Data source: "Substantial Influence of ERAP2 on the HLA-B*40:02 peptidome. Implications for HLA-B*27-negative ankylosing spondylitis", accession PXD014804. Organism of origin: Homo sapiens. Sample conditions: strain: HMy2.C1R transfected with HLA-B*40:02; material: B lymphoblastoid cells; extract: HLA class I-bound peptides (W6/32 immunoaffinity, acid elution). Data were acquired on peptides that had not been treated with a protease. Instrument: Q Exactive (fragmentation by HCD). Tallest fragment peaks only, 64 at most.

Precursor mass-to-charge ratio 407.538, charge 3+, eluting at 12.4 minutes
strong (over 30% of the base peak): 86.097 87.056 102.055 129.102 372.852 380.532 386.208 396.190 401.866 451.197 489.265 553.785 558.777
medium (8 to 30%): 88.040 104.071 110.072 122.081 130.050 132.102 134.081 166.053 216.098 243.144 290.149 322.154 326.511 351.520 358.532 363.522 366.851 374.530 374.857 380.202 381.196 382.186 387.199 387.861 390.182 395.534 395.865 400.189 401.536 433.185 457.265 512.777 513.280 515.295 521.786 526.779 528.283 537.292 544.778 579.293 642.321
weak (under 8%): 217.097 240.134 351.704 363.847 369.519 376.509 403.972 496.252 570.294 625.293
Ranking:
1) NERIEKERM(ox)	good
Formula: C48H85N17O18S | Theoretical neutral mass: 1219.5979 Da | Backbone bonds with an ion: 8 of 8 | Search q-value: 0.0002 | From protein: SWI/SNF-related matrix-associated actin-dependent regulator of chromatin subfamily A member 4 (SMARCA4, P51532) | Location: 519-527 | Species: Homo sapiens
Peaks accounted for: Imm-L/I at 86.10 | a(1) at 87.06 | Imm-E at 102.06 | y(1) at 166.05 | a(2) at 216.10 | y(3)-H2O^2 at 217.10 | y(4)^2 at 290.15 | y(2) at 322.15 | y(7)^3 at 326.51 | b(3)-H2O at 382.19 | parent-CH4SO^3 at 386.21 | y(3)-CH4SO at 387.20 | b(3) at 400.19 | parent-H2O^3 at 401.54 | parent-NH3^3 at 401.87 | y(3)-H2O at 433.19 | y(3) at 451.20 | y(7)-CH4SO^2 at 457.27 | y(7)^2 at 489.27 | b(4)-NH3 at 496.25 | b(4) at 513.28 | y(4)-CH4SO at 515.30 | y(8)-CH4SO^2 at 521.79 | b(8)^2 at 528.28 | y(8)-H2O^2 at 544.78 | y(8)^2 at 553.79 | y(4) at 579.29 | b(5)-NH3 at 625.29 | b(5) at 642.32